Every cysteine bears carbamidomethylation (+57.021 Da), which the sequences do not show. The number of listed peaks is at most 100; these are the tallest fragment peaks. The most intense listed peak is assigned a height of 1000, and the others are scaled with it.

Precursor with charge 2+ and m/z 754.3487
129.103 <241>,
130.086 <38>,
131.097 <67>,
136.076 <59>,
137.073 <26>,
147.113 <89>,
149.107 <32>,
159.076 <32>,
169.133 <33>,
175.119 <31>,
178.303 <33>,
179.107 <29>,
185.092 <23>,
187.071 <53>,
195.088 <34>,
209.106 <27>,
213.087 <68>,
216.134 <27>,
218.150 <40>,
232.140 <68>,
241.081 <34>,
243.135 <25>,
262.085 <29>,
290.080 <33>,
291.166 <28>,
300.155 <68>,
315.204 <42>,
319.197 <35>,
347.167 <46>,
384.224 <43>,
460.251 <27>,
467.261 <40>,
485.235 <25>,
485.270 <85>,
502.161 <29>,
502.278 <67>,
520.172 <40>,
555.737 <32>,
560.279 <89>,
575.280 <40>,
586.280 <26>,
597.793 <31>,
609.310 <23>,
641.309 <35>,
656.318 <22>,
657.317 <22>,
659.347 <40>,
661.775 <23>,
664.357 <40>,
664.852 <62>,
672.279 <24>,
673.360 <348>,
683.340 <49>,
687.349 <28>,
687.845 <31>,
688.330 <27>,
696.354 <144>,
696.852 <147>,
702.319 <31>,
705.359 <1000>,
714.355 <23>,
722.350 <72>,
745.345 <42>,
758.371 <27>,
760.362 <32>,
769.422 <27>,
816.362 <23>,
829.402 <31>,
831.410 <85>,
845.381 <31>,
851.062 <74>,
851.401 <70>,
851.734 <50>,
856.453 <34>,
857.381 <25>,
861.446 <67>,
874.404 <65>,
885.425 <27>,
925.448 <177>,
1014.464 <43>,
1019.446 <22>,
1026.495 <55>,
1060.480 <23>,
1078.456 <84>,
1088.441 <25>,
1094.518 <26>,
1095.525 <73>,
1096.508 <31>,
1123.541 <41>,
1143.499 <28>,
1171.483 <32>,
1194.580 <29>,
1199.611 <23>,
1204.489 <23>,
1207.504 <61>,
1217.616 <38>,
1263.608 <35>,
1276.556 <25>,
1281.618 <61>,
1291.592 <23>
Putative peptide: KSVS(ph)TPFM(ox)NTTAK
Conf.: 0.95
Competing matches: KSVST(ph)PFM(ox)NTTAK (confidence 0.05)
Too few site-determining ions to place the modification firmly.
PTMs: phosphorylation on S4 and oxidation on M8
Calculated mass: 1506.6789 Da
Precursor mass error: +2.6 ppm
Intensity explained: 41%
Cleavages seen: 8 of 12
Taxon: Arabidopsis thaliana
Observed mass: 1506.683 Da
Residues the ladder does not order: K1-S2, P6-N9
Assignments under the best match: precursor-H3PO4^2+ (705.359); y1-H2O (129.103); y8 (925.448); y1 (147.113); b5-H3PO4 (485.270); y10-H3PO4 (1095.525); precursor-CH4SO^2+ (722.350); y8-CH4SO (861.446); y12-H3PO4 (1281.618); y9 (1026.495); b4-H3PO4 (384.224); b3 (315.204); precursor-H2O^2+ (745.345); y2 (218.150); y1-NH3 (130.086); y3 (319.197); b12-H3PO4 (1263.608); y12-H3PO4^2+ (641.309); b10-H2O (1171.483); y11-H3PO4^2+ (597.793); y11-H3PO4 (1194.580); b2 (216.134); b9 (1088.441)

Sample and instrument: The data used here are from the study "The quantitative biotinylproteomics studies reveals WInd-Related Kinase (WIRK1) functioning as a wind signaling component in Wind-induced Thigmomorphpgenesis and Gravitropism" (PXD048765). The biological source of the sample is Arabidopsis thaliana. Conditions of this sample: material: aerial parts; treatment: wind 4 m/s for 5 min; genotype: MKK1-TurboID transgenic. The spectra were recorded on Orbitrap Fusion Lumos.